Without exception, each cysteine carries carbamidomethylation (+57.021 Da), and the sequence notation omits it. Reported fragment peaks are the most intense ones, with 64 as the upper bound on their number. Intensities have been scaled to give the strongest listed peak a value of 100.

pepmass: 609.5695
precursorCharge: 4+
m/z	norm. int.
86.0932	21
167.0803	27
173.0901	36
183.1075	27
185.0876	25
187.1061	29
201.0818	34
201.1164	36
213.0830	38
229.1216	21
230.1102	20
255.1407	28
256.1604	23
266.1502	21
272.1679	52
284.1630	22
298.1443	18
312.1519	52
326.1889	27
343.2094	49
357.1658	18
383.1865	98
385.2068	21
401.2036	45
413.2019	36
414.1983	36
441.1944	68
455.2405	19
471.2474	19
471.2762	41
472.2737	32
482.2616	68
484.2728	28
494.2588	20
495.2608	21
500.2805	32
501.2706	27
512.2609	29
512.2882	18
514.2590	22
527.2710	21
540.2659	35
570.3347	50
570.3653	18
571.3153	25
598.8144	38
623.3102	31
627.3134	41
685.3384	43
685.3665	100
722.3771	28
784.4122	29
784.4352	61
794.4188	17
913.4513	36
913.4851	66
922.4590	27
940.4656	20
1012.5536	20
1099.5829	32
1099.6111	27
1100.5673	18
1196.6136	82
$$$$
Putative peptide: AEVTVPDVEVSLPSVEVDVQAPR (0.99)
Mods: none | Chemical formula: C106H175N27O38 | Mass error: -4.2 ppm | Intensity explained: 52% | Protein: Protein AHNAK2 (AHNAK2, Q8IVF2) | Location: 3425-3447 | Measured neutral mass: 2434.249 Da
Fragment annotation:
a2: 173.0901
EV internal: 229.1216
y2-NH3: 255.1407
PSV-H2O internal: 266.1502
y2: 272.1679
PSV internal: 284.1630
y3: 343.2094
b4-H2O: 383.1865
SLPS internal: 385.2068
b4: 401.2036
TVPD internal: 413.2019
DVQA internal: 414.1983
y4: 471.2762
b5-H2O: 482.2616
b5: 500.2805
PDVEV internal: 540.2659
y5: 570.3347
y11++: 598.8144
y6: 685.3665
y7: 784.4352
y8: 913.4851
b9-H2O: 922.4590
b9: 940.4656
y9: 1012.5536
y10: 1099.5829
y11: 1196.6136

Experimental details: The sample is from Homo sapiens. The protease used was trypsin. Spectra were acquired on TripleTOF 5600.